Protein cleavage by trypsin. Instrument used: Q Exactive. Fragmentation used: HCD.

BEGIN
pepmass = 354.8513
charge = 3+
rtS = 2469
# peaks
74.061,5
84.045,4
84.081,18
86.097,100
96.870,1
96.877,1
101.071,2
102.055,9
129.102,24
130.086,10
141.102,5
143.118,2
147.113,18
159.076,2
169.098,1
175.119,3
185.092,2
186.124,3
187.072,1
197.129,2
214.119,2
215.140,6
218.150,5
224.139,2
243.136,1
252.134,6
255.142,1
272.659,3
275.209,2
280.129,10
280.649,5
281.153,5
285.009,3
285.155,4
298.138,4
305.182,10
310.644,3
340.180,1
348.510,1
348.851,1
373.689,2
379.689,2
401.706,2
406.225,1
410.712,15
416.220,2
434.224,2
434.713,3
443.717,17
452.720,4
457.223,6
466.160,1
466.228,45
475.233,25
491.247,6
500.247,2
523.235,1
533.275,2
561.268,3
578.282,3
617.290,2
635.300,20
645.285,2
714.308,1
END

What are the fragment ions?
ion	m/z
y1	147.113
y1^2+	74.061
y2	218.150
y3	305.182
y4	434.224
y5	491.247
y6	578.282
y7	635.300
y8^2+	410.712
y9^2+	475.233
b2	243.136
b7^2+	379.689
y1-H2O	129.102
y1-NH3	130.086
y7-H2O	617.290
y8-H2O^2+	401.706
y9-H2O^2+	466.228
a2	215.140
prec-H2O^3+	348.851
internal SA	159.076
internal GE	187.072
imm E-H2O	84.045
imm K-NH3	84.081
imm L/I	86.097
imm E	102.055

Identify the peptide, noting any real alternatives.
1) IEK[Carbamidomethyl]GSGESAK | 90%

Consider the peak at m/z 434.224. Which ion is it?
The annotation at m/z 434.224 is y4, which stands for the last 4 residues (ESAK), charge 1+.